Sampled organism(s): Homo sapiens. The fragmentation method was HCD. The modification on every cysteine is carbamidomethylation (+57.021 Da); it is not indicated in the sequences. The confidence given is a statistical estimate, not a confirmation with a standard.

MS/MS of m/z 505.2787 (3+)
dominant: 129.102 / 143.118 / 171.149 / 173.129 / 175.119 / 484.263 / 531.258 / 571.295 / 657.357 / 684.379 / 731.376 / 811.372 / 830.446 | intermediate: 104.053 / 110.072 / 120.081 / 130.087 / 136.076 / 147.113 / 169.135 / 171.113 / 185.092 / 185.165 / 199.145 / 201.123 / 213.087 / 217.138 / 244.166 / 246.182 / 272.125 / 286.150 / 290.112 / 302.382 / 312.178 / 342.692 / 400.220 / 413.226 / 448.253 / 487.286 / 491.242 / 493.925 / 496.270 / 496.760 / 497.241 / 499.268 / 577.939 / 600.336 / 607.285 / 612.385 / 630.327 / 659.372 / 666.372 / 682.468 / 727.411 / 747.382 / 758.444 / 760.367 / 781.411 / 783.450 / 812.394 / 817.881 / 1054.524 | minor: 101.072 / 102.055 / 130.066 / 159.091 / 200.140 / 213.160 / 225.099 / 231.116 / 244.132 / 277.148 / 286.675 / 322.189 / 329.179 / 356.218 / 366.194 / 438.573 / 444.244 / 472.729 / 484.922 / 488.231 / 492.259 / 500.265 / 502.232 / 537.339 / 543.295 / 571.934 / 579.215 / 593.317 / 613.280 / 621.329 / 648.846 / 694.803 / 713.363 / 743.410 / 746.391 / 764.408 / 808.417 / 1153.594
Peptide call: SIKDGVMVLSATHR
Conf.: 0.99
Matched intensity: 47%
Protein match: 5'-AMP-activated protein kinase subunit beta-1 (PRKAB1, Q9Y478)
Location: 243-256
Precursor neutral mass: 1512.814 Da
Fragment matches: 175.119 y1 +R; 312.178 y2 +H; 413.226 y3 +T; 484.263 y4 +A; 571.295 y5 +S; 286.150 y5^2; 684.379 y6 +L; 342.692 y6^2; 783.450 y7 +V; 657.357 y12^2; 438.573 y12^3; 201.123 b2 +SI; 444.244 b4 +KD; 600.336 b6 +GV; 731.376 b7 +M; 366.194 b7^2; 830.446 b8 +V; 277.148 y5-H2O^2; 666.372 y6-H2O; 648.846 y12-NH3^2; 713.363 b7-H2O; 173.129 a2; 185.165 int. VL-CO; 213.160 int. VL; 231.116 int. VM; 272.125 int. DGV; 400.220 int. KDGV; 104.053 imm. M; 110.072 imm. H